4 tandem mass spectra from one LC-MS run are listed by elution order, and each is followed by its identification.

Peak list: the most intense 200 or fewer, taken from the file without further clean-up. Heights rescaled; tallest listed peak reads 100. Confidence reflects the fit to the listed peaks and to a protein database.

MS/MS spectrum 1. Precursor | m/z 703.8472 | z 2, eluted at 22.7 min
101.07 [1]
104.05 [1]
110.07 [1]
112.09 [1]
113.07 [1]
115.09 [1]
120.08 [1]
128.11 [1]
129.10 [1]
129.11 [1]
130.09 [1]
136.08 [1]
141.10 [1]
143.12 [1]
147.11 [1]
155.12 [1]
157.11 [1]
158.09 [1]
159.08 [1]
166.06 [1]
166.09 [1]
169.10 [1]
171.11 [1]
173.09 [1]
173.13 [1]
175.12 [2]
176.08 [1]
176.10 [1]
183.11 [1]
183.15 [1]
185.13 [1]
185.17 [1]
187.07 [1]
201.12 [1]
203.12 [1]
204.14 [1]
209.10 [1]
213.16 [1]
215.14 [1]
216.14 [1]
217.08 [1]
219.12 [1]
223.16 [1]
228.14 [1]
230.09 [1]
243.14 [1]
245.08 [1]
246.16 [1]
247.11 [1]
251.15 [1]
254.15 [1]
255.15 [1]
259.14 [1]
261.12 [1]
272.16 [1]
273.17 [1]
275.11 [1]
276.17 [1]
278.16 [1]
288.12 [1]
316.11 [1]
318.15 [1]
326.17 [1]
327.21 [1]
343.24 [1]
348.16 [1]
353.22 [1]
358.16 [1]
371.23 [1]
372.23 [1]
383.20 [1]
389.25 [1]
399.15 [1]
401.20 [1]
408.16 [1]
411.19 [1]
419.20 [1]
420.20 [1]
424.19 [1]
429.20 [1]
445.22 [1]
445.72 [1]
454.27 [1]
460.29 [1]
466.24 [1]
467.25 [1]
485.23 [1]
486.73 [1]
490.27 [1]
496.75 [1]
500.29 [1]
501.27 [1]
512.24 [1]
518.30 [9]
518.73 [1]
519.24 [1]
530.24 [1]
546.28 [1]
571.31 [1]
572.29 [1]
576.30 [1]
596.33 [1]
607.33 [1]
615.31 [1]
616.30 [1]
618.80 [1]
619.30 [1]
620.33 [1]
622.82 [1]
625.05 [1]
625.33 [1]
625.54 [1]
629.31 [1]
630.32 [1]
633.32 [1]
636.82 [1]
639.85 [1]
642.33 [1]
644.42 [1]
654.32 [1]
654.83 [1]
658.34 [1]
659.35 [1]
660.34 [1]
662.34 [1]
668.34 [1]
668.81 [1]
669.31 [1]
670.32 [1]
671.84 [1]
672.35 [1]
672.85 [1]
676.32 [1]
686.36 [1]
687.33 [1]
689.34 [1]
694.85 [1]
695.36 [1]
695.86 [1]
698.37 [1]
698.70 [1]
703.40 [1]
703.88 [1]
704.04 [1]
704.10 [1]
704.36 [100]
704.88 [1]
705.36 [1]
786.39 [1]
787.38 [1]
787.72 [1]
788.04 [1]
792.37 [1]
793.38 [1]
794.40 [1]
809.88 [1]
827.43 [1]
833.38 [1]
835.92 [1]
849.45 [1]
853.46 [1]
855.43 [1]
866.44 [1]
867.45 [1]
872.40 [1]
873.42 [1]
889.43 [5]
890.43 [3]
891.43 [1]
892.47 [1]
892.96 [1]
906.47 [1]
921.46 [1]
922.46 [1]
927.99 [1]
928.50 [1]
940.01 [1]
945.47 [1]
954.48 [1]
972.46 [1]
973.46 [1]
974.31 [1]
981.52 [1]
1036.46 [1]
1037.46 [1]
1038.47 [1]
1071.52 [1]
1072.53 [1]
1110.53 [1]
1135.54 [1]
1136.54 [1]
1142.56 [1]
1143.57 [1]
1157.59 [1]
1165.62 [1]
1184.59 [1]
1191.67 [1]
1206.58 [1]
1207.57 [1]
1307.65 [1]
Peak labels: 175.12 is y1 +R, 246.16 is y2 +A, 466.24 is y4 +GY, 629.31 is y5 +Y, 792.37 is y6 +Y, 889.43 is y7 +P, 445.22 is y7 2+, 1036.46 is y8 +M(ox), 518.73 is y8 2+, 1135.54 is y9 +V, 201.12 is b2 +VT, 272.16 is b3 +A, 371.23 is b4 +V, 157.11 is y1-H2O, 158.09 is y1-NH3, 872.40 is y7-NH3, 972.46 is y8-CH4SO, 486.73 is y8-CH4SO 2+, 1071.52 is y9-CH4SO, 1142.56 is y10-CH4SO, 183.11 is b2-H2O, 254.15 is b3-H2O, 353.22 is b4-H2O, 454.27 is b5-CH4SO, 173.13 is a2, 343.24 is a4, 671.84 is precursor-CH4SO 2+, 318.15 is AVM(ox) internal, 408.16 is M(ox)PY internal, 419.20 is TAVM(ox) internal, 424.19 is PYY internal, 104.05 is imm(M), 112.09 is imm(R-NH3), 129.11 is imm(R), 136.08 is imm(Y), 255.15 is b3-H2O iso1, 273.17 is b3 iso1, 420.20 is TAVM(ox) internal iso1, 445.72 is y7 2+ iso1, 467.25 is y4 iso1, 519.24 is y8 2+ iso1, 672.35 is precursor-CH4SO 2+ iso1, 672.85 is precursor-CH4SO 2+ iso2, 890.43 is y7 iso1, 891.43 is y7 iso2, 973.46 is y8-CH4SO iso1, 1037.46 is y8 iso1, 1038.47 is y8 iso2, 1072.53 is y9-CH4SO iso1, 1136.54 is y9 iso1, 1143.57 is y10-CH4SO iso1
Rank 1: VTAVM(ox)PYYGYAR
Match confidence: 99%

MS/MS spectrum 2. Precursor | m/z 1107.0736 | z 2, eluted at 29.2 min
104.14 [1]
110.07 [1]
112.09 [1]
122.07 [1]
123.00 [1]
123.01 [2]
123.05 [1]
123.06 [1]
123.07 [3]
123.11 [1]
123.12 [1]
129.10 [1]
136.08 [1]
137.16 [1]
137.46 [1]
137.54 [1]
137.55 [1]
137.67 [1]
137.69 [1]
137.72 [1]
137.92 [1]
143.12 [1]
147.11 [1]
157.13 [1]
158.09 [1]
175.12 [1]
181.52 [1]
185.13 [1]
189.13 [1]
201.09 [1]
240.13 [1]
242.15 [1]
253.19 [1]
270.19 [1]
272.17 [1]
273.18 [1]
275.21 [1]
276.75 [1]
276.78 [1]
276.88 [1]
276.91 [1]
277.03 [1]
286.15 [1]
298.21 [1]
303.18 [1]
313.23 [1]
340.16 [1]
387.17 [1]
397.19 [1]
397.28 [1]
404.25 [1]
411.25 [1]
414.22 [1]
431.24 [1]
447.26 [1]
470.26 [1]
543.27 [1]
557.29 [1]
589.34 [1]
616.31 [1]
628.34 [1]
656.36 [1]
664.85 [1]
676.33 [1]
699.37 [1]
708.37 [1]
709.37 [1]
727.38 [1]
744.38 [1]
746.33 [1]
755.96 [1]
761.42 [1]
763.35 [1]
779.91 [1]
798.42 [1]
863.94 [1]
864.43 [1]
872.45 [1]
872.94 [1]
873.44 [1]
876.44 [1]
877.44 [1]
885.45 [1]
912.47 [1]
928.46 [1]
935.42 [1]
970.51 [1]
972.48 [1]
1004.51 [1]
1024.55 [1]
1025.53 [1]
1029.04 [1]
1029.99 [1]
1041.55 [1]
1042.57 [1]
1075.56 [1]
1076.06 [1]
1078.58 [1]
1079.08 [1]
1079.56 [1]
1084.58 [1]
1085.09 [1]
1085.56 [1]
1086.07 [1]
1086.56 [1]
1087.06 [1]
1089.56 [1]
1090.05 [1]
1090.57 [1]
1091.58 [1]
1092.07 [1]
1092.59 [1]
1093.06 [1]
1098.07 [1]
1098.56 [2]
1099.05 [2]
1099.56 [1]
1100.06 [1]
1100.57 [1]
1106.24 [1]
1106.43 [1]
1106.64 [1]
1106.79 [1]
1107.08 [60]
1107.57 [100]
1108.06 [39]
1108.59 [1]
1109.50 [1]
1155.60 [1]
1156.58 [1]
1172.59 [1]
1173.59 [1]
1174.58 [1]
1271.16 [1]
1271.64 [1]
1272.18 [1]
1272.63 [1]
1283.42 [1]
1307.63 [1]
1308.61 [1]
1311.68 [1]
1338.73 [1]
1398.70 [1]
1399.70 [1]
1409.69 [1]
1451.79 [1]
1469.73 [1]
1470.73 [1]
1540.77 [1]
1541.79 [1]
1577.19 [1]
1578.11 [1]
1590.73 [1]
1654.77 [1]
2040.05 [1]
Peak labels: 175.12 is y1 +R, 303.18 is y2 +Q, 431.24 is y3 +Q, 676.33 is y6 +GGM, 763.35 is y7 +S, 876.44 is y8 +L, 1004.51 is y9 +Q, 1172.59 is y11 +PA, 664.85 is y12 2+ +R, 708.37 is y13 2+ +S, 872.45 is y16 2+ +WAA, 972.48 is y18 2+ +AE, 1029.04 is y19 2+ +L, 270.19 is b3 +VGL, 470.26 is b5 +AE, 656.36 is b6 +W, 727.38 is b7 +A, 798.42 is b8 +A, 885.45 is b9 +S, 1041.55 is b10 +R, 158.09 is y1-NH3, 286.15 is y2-NH3, 414.22 is y3-NH3, 746.33 is y7-NH3, 1311.68 is y12-NH3, 1398.70 is y13-NH3, 699.37 is y13-H2O 2+, 1469.73 is y14-NH3, 1540.77 is y15-NH3, 863.94 is y16-NH3 2+, 928.46 is y17-NH3 2+, 2040.05 is y19-NH3, 1024.55 is b10-NH3, 129.10 is a2, 628.34 is a6, 1098.07 is precursor-H2O 2+, 1098.56 is precursor-NH3 2+, 1107.08 is precursor 2+, 242.15 is GLA internal, 387.17 is AEW internal, 112.09 is imm(R-NH3), 872.94 is y16 2+ iso1, 873.44 is y16 2+ iso2, 877.44 is y8 iso1, 1099.05 is precursor-NH3 2+ iso1, 1099.56 is precursor-NH3 2+ iso2, 1100.06 is precursor-NH3 2+ iso3, 1173.59 is y11 iso1, 1174.58 is y11 iso2, 1399.70 is y13-NH3 iso1, 1470.73 is y14-NH3 iso1
Rank 1: VGLAEWAASRPAQLSGGMQQR
Match confidence: 99%

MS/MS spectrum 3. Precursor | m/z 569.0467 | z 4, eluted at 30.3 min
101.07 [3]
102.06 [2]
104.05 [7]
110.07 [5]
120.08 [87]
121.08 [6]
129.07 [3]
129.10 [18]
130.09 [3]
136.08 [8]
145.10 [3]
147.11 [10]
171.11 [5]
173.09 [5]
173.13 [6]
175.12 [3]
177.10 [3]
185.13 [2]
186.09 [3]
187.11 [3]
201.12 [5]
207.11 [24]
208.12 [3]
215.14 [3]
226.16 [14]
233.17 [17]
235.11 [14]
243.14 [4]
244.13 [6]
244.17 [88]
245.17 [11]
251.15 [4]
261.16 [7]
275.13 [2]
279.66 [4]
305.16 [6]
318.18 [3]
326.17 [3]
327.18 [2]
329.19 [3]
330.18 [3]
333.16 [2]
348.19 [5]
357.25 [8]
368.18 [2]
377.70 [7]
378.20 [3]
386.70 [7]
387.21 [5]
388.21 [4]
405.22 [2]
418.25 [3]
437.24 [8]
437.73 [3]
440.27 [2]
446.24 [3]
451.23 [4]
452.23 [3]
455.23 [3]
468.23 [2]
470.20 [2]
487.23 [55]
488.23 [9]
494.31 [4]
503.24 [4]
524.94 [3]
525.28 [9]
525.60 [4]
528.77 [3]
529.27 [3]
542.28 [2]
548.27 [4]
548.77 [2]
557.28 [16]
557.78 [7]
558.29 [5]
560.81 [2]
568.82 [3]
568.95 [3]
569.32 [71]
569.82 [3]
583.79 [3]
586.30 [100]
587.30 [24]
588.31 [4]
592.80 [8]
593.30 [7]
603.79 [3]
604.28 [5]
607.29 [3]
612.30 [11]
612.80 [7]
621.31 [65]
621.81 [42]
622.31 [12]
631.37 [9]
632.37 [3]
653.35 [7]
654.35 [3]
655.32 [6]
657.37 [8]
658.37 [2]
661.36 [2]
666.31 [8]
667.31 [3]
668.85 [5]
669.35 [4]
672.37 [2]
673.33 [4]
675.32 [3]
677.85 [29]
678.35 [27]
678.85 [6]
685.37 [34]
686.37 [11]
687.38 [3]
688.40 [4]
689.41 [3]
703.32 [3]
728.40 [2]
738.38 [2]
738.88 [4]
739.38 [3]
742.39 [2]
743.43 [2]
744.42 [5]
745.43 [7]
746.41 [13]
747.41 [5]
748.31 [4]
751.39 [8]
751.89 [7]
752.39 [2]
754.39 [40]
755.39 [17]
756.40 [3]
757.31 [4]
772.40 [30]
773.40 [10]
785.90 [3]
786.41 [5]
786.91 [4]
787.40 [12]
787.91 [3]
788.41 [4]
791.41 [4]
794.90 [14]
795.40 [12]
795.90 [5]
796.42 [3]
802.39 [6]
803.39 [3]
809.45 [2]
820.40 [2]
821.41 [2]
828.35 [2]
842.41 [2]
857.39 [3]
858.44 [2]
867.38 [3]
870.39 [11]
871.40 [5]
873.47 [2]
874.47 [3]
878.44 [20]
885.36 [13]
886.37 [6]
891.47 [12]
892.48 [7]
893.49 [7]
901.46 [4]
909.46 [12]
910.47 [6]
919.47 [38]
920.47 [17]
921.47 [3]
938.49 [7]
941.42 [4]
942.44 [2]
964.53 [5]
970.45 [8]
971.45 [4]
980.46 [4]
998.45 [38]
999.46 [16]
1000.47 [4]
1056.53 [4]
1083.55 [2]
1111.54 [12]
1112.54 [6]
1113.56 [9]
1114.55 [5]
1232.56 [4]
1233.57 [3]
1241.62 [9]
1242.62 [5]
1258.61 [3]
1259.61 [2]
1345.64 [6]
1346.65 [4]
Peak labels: 147.11 is y1 +K, 244.17 is y2 +P, 357.25 is y3 +I, 494.31 is y4 +H, 631.37 is y5 +H, 909.46 is y7 +YD, 455.23 is y7 2+, 1056.53 is y8 +F, 528.77 is y8 2+, 1113.56 is y9 +G, 557.28 is y9 2+, 592.80 is y10 2+ +A, 1241.62 is y11 +G, 621.31 is y11 2+, 677.85 is y12 2+ +L, 751.39 is y13 2+ +F, 794.90 is y14 2+ +S, 487.23 is b4, 586.30 is b5 +V, 685.37 is b6 +V, 772.40 is b7 +S, 386.70 is b7 2+, 919.47 is b8 +F, 129.10 is y1-H2O, 130.09 is y1-NH3, 226.16 is y2-H2O, 583.79 is y10-H2O 2+, 612.30 is y11-H2O 2+, 785.90 is y14-H2O 2+, 470.20 is b4-NH3, 235.11 is b4-H2O 2+, 754.39 is b7-H2O, 377.70 is b7-H2O 2+, 901.46 is b8-H2O, 451.23 is b8-H2O 2+, 657.37 is a6, 891.47 is a8, 101.07 is GA-CO internal, 129.07 is GA internal, 171.11 is LG internal, 186.09 is GAG internal, 187.11 is VS internal, 251.15 is HI internal, 275.13 is HH internal, 318.18 is FLG internal, 333.16 is GAGF internal, 388.21 is HHI internal, 405.22 is SFLG internal, 503.24 is DHHI internal, 110.07 is imm(H), 120.08 is imm(F), 136.08 is imm(Y), 121.08 is imm(F) iso1, 245.17 is y2 iso1, 378.20 is b7-H2O 2+ iso1, 387.21 is b7 2+ iso1, 488.23 is b4 iso1, 557.78 is y9 2+ iso1, 558.29 is y9 2+ iso2, 587.30 is b5 iso1, 588.31 is b5 iso2, 593.30 is y10 2+ iso1, 612.80 is y11-H2O 2+ iso1, 621.81 is y11 2+ iso1, 622.31 is y11 2+ iso2, 632.37 is y5 iso1, 678.35 is y12 2+ iso1, 678.85 is y12 2+ iso2, 686.37 is b6 iso1, 751.89 is y13 2+ iso1, 752.39 is y13 2+ iso2, 755.39 is b7-H2O iso1, 756.40 is b7-H2O iso2, 773.40 is b7 iso1, 786.41 is y14-H2O 2+ iso1, 786.91 is y14-H2O 2+ iso2, 795.40 is y14 2+ iso1, 795.90 is y14 2+ iso2, 892.48 is a8 iso1, 893.49 is a8 iso2, 910.47 is y7 iso1, 920.47 is b8 iso1, 921.47 is b8 iso2, 1114.55 is y9 iso1, 1242.62 is y11 iso1
Rank 1: NRTDVVSFLGAGFYDHHIPK
Match confidence: 99%
Probably co-isolated: FLSLAEATMR, 2+, precursor 569.80. Ions: 175.12 is y1, 261.16 is b2, 348.19 is b3, 661.36 is b6, 791.41 is y7, 878.44 is y8

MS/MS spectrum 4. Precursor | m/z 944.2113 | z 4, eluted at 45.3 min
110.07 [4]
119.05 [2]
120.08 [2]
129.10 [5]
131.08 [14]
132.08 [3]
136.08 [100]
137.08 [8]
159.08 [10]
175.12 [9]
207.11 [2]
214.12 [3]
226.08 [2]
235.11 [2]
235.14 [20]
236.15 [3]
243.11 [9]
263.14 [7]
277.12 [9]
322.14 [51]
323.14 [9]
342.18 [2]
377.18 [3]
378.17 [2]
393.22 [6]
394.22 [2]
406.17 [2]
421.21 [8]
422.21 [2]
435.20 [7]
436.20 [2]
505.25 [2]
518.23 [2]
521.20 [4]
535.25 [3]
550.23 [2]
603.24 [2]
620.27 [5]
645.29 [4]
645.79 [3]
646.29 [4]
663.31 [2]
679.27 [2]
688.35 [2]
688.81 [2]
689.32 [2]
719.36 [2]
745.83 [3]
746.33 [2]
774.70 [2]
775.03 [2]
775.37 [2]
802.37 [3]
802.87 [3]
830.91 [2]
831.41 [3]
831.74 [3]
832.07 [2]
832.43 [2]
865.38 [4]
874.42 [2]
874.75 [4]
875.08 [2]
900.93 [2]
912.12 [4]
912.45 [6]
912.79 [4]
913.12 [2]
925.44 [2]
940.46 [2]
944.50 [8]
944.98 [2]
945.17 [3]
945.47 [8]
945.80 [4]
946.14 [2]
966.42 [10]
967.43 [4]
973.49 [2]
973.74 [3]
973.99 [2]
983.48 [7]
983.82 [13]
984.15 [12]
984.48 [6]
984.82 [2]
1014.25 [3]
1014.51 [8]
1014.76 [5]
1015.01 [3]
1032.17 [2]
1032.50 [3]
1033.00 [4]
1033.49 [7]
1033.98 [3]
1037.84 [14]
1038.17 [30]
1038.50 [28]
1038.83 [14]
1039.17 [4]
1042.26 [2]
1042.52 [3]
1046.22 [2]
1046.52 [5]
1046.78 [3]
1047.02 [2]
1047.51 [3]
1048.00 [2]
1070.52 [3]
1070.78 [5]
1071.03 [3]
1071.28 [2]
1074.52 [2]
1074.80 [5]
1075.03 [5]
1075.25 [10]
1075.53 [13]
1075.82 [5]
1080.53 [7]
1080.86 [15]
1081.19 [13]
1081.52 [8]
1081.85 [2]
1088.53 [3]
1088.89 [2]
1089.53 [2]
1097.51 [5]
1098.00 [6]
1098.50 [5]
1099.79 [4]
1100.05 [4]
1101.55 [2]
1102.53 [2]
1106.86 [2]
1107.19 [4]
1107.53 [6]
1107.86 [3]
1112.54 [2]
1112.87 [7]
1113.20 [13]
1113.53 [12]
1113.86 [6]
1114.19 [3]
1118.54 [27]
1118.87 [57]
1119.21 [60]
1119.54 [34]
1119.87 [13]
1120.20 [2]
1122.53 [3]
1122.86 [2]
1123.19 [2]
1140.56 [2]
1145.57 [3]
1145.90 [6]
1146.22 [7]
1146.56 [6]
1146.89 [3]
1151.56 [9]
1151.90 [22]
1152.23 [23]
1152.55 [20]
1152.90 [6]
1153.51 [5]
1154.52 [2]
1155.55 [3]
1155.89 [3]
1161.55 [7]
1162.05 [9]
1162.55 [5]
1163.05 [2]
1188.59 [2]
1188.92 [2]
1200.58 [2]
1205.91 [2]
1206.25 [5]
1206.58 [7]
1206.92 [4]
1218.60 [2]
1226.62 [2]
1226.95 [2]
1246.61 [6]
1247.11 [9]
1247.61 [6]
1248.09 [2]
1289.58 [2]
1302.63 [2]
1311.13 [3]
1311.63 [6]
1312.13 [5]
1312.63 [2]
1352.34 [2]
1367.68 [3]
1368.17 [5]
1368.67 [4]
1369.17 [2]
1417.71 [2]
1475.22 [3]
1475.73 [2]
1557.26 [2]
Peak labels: 175.12 is y1 +R, 435.20 is y3 +ME, 550.23 is y4 +D, 679.27 is y5 +E, 865.38 is y7 +SV, 966.42 is y8 +T, 1289.58 is y10 +HW, 645.29 is y10 2+, 688.81 is y11 2+ +S, 745.83 is y12 2+ +N, 802.37 is y13 2+ +L, 925.44 is y15 2+ +FV, 1097.51 is y19 2+, 1161.55 is y20 2+ +K, 774.70 is y20 3+, 1246.61 is y22 2+ +GI, 831.41 is y22 3+, 1311.13 is y23 2+ +E, 874.42 is y23 3+, 1367.68 is y24 2+ +L, 912.12 is y24 3+, 983.48 is y26 3+ +DV, 1037.84 is y27 3+ +Y, 1080.53 is y28 3+ +Q, 1118.54 is y29 3+ +N, 1151.56 is y30 3+ +V, 1205.91 is y31 3+ +Y, 159.08 is b2 +SA, 322.14 is b3 +Y, 421.21 is b4 +V, 535.25 is b5 +N, 663.31 is b6 +Q, 1075.53 is b29 3+, 1200.58 is b32 3+ +DME, 1152.55 is y20-H2O 2+, 518.23 is b5-NH3, 1302.63 is b24-H2O 2+, 131.08 is a2, 393.22 is a4, 207.11 is AY-CO internal, 214.12 is VN internal, 235.11 is AY internal, 235.14 is YV-CO internal, 243.11 is NQ internal, 263.14 is YV internal, 342.18 is VNQ internal, 377.18 is YVN internal, 378.17 is YDV internal, 406.17 is NQY internal, 505.25 is YVNQ internal, 521.20 is NQYD internal, 110.07 is imm(H), 120.08 is imm(F), 136.08 is imm(Y), 137.08 is imm(Y) iso1, 236.15 is YV-CO internal iso1, 323.14 is b3 iso1, 394.22 is a4 iso1, 422.21 is b4 iso1, 645.79 is y10 2+ iso1, 646.29 is y10 2+ iso2, 746.33 is y12 2+ iso1, 775.03 is y20 3+ iso1, 775.37 is y20 3+ iso2, 802.87 is y13 2+ iso1, 831.74 is y22 3+ iso1, 832.07 is y22 3+ iso2, 874.75 is y23 3+ iso1, 875.08 is y23 3+ iso2, 912.45 is y24 3+ iso1, 912.79 is y24 3+ iso2, 913.12 is y24 3+ iso3, 967.43 is y8 iso1, 983.82 is y26 3+ iso1, 984.15 is y26 3+ iso2, 984.48 is y26 3+ iso3, 1038.17 is y27 3+ iso1, 1038.50 is y27 3+ iso2, 1038.83 is y27 3+ iso3, 1080.86 is y28 3+ iso1, 1081.19 is y28 3+ iso2, 1081.52 is y28 3+ iso3, 1098.00 is y19 2+ iso1, 1098.50 is y19 2+ iso2, 1118.87 is y29 3+ iso1, 1119.21 is y29 3+ iso2, 1119.54 is y29 3+ iso3, 1151.90 is y30 3+ iso1, 1152.23 is y30 3+ iso2, 1162.05 is y20 2+ iso1, 1162.55 is y20 2+ iso2, 1163.05 is y20 2+ iso3, 1206.25 is y31 3+ iso1, 1206.58 is y31 3+ iso2, 1206.92 is y31 3+ iso3, 1247.11 is y22 2+ iso1, 1247.61 is y22 2+ iso2, 1311.63 is y23 2+ iso1, 1312.13 is y23 2+ iso2, 1312.63 is y23 2+ iso3, 1368.17 is y24 2+ iso1, 1368.67 is y24 2+ iso2, 1369.17 is y24 2+ iso3
Rank 1: SAYVNQYDVLEGIKEGGTFVLNSHWTSVEDMER
Match confidence: 90%

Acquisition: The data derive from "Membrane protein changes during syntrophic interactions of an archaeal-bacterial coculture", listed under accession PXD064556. Organisms in this study: Nitratidesulfovibrio vulgaris str. Hildenborough and Methanococcus maripaludis S2. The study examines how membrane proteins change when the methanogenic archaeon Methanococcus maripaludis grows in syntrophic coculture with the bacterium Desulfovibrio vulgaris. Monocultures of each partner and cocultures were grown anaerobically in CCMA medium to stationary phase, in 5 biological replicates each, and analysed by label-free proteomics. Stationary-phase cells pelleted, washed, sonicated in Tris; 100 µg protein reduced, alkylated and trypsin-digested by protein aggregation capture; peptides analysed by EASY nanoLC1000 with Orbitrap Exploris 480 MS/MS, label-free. Sample conditions: material: whole cells; medium: CCMA medium, anaerobic, 37 °C; time: stationary phase. Proteolytic enzyme: trypsin. Acquired on Orbitrap Exploris 480 with HCD.